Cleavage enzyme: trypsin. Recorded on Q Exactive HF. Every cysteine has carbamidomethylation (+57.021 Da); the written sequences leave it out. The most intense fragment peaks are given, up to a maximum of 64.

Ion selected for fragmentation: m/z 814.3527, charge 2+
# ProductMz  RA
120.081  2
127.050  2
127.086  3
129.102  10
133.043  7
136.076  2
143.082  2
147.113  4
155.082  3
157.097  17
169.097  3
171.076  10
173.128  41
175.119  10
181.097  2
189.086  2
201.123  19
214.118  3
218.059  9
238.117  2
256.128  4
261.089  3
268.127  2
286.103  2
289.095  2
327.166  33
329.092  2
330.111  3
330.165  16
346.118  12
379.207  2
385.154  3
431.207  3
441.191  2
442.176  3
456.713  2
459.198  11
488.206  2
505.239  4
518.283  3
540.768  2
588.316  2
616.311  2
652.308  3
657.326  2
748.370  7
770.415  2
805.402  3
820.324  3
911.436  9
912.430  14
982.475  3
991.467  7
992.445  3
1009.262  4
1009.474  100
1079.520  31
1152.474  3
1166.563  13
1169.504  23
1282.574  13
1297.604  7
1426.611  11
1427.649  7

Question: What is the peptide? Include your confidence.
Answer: GCQLCPPYGSEGFR, probability 0.99

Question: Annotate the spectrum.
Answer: 175.119: y1 +R, 379.207: y3 +GF, 652.308: y6 +GSE, 912.430: y8 +PY, 456.713: y8^2+, 1009.474: y9 +P, 505.239: y9^2+, 1169.504: y10 +C, 1282.574: y11 +L, 218.059: b2 +GC, 346.118: b3 +Q, 459.198: b4 +L, 991.467: y9-H2O, 992.445: y9-NH3, 1152.474: y10-NH3, 329.092: b3-NH3, 441.191: b4-H2O, 442.176: b4-NH3, 431.207: a4, 289.095: CQ internal, 120.081: immonium F, 133.043: immonium C(cam), 136.076: immonium Y

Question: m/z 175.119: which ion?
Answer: The peak at m/z 175.119 is y1: the last residue (R), charge 1+.

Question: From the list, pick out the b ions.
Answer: b2, b3 and b4.

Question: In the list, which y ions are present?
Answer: y1, y3, y6, y8, y9, y10 and y11.

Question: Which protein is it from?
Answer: Latent-transforming growth factor beta-binding protein 4 (Ltbp4, Q8K4G1), residues 442 to 455.